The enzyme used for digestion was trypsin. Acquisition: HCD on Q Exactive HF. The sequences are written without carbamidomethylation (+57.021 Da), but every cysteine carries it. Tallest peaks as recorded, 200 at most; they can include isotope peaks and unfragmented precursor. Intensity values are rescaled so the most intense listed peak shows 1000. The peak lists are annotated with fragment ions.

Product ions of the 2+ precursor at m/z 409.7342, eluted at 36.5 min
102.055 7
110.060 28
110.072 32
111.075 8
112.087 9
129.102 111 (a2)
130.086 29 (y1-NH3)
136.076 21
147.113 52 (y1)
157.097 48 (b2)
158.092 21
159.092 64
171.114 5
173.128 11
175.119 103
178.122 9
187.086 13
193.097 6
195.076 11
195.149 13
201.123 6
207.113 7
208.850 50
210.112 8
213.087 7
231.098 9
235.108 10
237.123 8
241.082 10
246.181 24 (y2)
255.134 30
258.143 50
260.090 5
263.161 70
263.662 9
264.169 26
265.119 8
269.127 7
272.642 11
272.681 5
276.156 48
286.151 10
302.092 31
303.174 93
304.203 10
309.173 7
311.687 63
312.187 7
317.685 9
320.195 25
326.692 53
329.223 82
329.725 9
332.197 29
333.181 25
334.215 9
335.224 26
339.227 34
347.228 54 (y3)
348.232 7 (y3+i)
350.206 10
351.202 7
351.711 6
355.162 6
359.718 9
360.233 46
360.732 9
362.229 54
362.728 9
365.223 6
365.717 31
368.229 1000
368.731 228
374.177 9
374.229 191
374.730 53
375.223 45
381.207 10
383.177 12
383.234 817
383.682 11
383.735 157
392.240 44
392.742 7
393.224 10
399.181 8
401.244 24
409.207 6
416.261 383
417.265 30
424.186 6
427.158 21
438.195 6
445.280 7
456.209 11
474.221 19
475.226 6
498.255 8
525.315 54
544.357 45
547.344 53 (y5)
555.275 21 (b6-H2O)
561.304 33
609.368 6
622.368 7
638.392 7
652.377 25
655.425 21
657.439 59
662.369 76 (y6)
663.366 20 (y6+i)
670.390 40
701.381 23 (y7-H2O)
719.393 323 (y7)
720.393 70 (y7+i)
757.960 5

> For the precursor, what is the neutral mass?
Mass (neutral) 817.454 Da, computed as (m/z − 1.00728) × 2.

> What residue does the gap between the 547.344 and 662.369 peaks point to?
The residue matching the gap of 115.025 is aspartate (D), residue mass 115.027.

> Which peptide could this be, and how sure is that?
VGDSITVK
Conf.: very strong, 99%